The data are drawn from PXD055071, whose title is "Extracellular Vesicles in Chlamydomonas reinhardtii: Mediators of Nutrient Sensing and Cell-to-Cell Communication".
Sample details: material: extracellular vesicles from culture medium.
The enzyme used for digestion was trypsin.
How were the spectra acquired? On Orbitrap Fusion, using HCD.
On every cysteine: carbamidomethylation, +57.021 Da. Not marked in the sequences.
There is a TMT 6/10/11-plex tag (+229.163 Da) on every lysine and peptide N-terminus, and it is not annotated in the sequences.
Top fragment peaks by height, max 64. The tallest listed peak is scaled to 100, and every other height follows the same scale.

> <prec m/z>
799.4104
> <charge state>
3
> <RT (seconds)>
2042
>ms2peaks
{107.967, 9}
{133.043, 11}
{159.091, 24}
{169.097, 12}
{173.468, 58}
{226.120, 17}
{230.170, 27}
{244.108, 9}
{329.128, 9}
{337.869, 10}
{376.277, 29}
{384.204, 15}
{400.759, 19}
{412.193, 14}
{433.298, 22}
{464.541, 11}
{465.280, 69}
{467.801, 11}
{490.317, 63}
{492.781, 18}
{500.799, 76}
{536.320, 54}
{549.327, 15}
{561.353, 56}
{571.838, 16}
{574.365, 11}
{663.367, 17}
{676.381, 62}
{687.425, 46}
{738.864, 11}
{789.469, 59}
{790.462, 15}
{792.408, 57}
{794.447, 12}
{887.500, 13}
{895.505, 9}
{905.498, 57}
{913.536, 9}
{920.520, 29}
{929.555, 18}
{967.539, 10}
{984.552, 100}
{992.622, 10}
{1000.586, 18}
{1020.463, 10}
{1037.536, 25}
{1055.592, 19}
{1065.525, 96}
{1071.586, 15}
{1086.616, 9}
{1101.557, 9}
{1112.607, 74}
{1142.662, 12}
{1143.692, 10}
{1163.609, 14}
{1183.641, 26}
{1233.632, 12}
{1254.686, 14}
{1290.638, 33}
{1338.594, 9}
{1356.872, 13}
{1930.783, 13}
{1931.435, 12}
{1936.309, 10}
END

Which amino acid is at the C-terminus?
K (lysine).

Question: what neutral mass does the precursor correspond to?
It comes to 2395.209 Da, via (m/z − 1.00728) × 3.

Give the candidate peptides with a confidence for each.
GYVNELCPAGWMLDAGGK
Match confidence: 99%
Other possibilities: none

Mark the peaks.
376.277	y1
433.298	y2
490.317	y3
561.353	y4
676.381	y5
789.469	y6
920.520	y7
1163.609	y9
549.327	b3
663.367	b4
792.408	b5
905.498	b6
1065.525	b7
1233.632	b9
1290.638	b10
887.500	b6-H2O
1037.536	a7
226.120	internal PAG
329.128	internal CPA
133.043	Imm-C(cam)
159.091	Imm-W
230.170	intact tag

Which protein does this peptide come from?
Pherophorin domain-containing protein (CHLRE_03g155300v5, A0A2K3DW03), residues 534 to 551.

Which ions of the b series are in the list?
b3, b4, b5, b6, b7, b9 and b10.

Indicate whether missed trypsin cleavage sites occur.
No missed sites.

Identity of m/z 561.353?
That peak, m/z 561.353, is y4: the last 4 residues (AGGK), charge 1+.